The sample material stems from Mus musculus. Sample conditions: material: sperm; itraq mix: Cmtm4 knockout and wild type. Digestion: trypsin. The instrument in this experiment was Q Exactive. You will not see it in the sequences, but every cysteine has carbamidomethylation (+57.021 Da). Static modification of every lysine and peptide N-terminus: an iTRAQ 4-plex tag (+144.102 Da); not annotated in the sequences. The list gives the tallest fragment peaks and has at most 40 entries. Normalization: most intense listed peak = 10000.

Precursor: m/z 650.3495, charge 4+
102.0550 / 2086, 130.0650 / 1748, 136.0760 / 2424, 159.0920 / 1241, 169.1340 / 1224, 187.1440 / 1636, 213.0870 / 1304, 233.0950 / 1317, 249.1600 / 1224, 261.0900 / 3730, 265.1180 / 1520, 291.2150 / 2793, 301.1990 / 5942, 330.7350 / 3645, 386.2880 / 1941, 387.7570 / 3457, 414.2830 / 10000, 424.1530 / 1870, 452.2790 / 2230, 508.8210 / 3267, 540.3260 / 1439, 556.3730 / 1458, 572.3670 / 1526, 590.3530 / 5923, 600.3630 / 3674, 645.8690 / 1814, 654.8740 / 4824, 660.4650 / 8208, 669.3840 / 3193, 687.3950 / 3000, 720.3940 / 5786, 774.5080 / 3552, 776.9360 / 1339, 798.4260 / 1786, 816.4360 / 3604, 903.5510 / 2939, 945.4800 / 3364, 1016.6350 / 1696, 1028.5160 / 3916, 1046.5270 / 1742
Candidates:
#1 GVIWSEETLMEYLENPKK	99%
Theoretical neutral mass: 2597.3776 Da
Precursor mass error: -3.4 ppm
Intensity explained: 90%
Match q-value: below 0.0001
Protein: Cytochrome c, testis-specific (Cyct, P00015)
Location: 57-74
Organism: Mus musculus
Observed mass: 2597.369 Da
Residues the ladder does not order: G1-V2, P16-K17
Matched peaks: 291.2150 (y1), 660.4650 (y3), 330.7350 (y3 2+), 774.5080 (y4), 387.7570 (y4 2+), 903.5510 (y5), 452.2790 (y5 2+), 1016.6350 (y6), 508.8210 (y6 2+), 590.3530 (y7 2+), 654.8740 (y8 2+), 720.3940 (y9 2+), 776.9360 (y10 2+), 301.1990 (b2), 414.2830 (b3), 600.3630 (b4), 687.3950 (b5), 816.4360 (b6), 945.4800 (b7), 1046.5270 (b8), 645.8690 (y8-H2O 2+), 669.3840 (b5-H2O), 798.4260 (b6-H2O), 1028.5160 (b8-H2O), 386.2880 (a3), 572.3670 (a4), 233.0950 (int(ME-CO)), 261.0900 (int(ME)), 424.1530 (int(MEY)), 102.0550 (imm E), 136.0760 (imm Y), 159.0920 (imm W)